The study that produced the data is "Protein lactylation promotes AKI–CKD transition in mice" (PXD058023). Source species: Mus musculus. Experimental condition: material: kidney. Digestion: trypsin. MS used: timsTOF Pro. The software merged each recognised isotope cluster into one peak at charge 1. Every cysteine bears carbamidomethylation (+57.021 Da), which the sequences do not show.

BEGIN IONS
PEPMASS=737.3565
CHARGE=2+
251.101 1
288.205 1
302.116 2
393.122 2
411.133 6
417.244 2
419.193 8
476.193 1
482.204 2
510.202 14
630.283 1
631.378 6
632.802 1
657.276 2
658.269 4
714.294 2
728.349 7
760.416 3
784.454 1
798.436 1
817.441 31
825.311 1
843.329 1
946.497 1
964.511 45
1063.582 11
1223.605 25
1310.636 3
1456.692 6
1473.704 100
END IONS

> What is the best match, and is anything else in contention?
YSCVFGEK(+86.04)ELR
Conf.: highly likely

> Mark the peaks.
288.205 y2, 417.244 y3, 631.378 y4, 760.416 y5, 817.441 y6, 964.511 y7, 1063.582 y8, 1223.605 y9, 1310.636 y10, 251.101 b2, 411.133 b3, 510.202 b4, 657.276 b5, 714.294 b6, 843.329 b7, 946.497 y7-H2O, 393.122 b3-H2O, 825.311 b7-H2O, 482.204 a4, 728.349 precursor-H2O++, 1473.704 precursor

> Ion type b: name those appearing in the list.
b2, b3, b4, b5, b6 and b7.

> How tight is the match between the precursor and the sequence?
Since the calculated m/z is 737.3558, the error works out to +1.0 ppm.